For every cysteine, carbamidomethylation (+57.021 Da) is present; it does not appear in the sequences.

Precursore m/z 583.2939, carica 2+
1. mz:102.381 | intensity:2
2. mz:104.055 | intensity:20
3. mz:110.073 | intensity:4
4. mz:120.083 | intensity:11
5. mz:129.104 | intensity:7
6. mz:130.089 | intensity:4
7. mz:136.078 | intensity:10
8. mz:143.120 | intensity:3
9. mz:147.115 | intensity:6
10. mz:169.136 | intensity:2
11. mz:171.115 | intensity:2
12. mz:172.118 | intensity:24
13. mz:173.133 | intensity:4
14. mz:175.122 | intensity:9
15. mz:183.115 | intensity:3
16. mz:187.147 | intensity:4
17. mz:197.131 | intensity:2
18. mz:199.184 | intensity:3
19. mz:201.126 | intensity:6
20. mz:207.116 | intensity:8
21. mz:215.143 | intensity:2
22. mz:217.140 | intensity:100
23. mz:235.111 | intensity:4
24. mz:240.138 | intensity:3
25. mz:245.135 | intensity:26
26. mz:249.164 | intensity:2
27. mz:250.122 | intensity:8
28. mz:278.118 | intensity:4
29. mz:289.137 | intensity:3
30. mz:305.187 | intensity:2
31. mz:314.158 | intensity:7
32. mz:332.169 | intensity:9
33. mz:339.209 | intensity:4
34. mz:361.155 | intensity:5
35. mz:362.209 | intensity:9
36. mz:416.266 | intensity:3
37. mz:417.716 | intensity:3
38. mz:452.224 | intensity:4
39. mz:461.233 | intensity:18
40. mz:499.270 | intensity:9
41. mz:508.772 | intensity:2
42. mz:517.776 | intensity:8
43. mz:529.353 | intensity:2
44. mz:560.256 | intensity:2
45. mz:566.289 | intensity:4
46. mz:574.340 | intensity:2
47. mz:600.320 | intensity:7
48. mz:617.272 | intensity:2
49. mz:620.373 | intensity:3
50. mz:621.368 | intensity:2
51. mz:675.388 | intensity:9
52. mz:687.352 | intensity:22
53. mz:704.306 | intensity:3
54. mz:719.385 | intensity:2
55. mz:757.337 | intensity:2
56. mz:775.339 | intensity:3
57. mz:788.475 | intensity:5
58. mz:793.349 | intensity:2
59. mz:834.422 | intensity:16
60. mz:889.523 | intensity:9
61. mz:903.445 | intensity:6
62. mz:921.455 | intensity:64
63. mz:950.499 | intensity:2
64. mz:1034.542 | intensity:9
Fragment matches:
mz,ion
147.115,y1 +K
305.187,y3 +SA
362.209,y4 +G
499.270,y5 +H
600.320,y6 +T
687.352,y7 +S
834.422,y8 +F
417.716,y8(2+)
921.455,y9 +S
461.233,y9(2+)
1034.542,y10 +L
517.776,y10(2+)
245.135,b2 +ML
332.169,b3 +S
129.104,y1-H2O
130.089,y1-NH3
201.126,y2-NH3
903.445,y9-H2O
452.224,y9-H2O(2+)
508.772,y10-H2O(2+)
314.158,b3-H2O
217.140,a2
207.116,internal SF-CO
235.111,internal SF
104.055,immonium M
110.073,immonium H
120.083,immonium F
Candidates:
1) MLSFSTHGSAK	secure, 99%
Mass error: +11.6 ppm
Matched intensity: 71%
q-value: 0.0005
Termini: one end was not made by the enzyme
Order not fixed by the main ion series: S9-A10

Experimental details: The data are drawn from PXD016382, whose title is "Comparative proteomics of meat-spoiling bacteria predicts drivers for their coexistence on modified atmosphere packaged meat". Conditions of this sample: material: bacterial cells; medium: meat simulation medium; time: exponential growth phase. The proteins underwent trypsin digestion. MS instrument: Q Exactive HF-X | fragmentation: HCD.